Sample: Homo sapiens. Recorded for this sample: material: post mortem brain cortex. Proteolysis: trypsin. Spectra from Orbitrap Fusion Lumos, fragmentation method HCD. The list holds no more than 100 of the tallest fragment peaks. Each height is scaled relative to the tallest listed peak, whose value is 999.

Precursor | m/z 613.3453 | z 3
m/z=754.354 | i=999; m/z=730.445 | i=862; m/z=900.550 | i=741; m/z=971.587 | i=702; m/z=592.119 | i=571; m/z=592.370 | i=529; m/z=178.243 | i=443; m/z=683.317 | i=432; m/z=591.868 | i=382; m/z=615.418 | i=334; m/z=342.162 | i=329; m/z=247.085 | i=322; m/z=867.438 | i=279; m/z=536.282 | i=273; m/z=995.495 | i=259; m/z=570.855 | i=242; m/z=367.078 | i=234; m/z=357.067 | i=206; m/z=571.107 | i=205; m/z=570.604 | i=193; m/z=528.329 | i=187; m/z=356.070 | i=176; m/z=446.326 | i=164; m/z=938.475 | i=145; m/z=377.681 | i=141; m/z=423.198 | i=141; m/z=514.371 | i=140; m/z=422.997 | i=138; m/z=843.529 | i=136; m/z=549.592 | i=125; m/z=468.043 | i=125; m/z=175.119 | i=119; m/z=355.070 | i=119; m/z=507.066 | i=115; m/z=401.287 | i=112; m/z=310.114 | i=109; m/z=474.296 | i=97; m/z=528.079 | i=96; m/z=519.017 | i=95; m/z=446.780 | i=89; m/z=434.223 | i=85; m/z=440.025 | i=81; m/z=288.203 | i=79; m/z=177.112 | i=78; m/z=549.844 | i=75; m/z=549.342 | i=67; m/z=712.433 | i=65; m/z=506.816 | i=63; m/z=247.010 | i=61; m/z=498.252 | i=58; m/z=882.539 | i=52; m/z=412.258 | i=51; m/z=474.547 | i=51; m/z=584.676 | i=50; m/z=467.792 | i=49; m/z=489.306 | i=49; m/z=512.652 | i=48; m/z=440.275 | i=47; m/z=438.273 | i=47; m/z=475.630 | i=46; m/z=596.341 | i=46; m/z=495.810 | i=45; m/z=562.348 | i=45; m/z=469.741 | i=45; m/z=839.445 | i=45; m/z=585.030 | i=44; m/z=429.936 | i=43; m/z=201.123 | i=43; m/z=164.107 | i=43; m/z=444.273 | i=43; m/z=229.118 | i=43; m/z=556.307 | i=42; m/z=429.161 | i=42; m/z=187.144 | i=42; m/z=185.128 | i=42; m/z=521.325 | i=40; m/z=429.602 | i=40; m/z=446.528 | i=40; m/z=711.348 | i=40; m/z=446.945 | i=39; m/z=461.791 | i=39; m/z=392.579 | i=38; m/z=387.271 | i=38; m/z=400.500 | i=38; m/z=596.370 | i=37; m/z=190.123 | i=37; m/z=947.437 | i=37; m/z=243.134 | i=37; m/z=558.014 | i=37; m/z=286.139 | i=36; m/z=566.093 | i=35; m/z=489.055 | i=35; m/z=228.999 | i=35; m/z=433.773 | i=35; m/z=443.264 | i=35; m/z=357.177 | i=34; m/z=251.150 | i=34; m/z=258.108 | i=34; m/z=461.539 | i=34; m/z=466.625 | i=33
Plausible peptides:
  [Carbamyl]-EHLLM[Oxidation]ALAGIDTLLIR (75%)
Fragment matches: 175.12 y1, 185.13 int AL, 201.12 int ID-CO, 229.12 int ID, 251.15 int HL, 286.14 int GID, 288.20 y2, 310.11 b2, 342.16 b5^2, 357.18 int AGID, 377.68 b6^2, 401.29 y3, 423.20 b3, 434.22 b7^2, 469.74 b8^2, 498.25 b9^2, 514.37 y4, 536.28 b4, 615.42 y5, 683.32 b5, 712.43 y6-H2O, 730.45 y6, 754.35 b6, 839.45 a7, 843.53 y7, 867.44 b7, 882.54 y8-H2O, 900.55 y8, 938.48 b8, 971.59 y9, 995.50 b9